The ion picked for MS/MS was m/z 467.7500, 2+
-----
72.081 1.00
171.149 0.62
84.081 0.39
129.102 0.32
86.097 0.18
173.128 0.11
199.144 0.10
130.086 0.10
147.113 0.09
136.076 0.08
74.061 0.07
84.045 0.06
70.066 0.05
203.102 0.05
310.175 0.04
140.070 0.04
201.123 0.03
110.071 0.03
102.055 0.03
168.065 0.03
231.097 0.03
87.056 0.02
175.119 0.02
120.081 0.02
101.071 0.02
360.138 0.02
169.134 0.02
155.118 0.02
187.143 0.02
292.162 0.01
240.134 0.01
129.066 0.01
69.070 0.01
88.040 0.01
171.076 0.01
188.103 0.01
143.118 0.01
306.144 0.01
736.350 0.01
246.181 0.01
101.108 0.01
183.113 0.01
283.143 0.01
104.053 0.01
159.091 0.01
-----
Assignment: VVTEEMVK
Posterior probability: 85%
PTMs: none
Theoretical neutral mass: 933.4841 Da
Share of listed intensity explained: 81%
Bonds covered: 3 of 7
Species: Priestia megaterium
Residues whose order the peaks leave open: T3-M6
Fragment ions: 72.081 imm(V), 74.061 imm(T), 84.045 imm(E-H2O), 84.081 imm(K-NH3), 101.108 imm(K), 102.055 imm(E), 104.053 imm(M), 129.102 y1-H2O+, 130.086 y1-NH3+, 147.113 y1+, 171.149 a2+, 173.128 internal VT-CO, 183.113 internal VT-H2O, 199.144 b2+, 201.123 internal VT, 203.102 internal TE-CO, 231.097 internal TE, 246.181 y2+, 360.138 internal TEE, 736.350 y6+

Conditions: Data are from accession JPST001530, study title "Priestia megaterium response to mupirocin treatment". This sample is of Priestia megaterium NBRC 15308 = ATCC 14581 origin. Sample details: strain: NBRC 15308 (ATCC 14581). The digest was prepared with trypsin. The instrument was Q Exactive.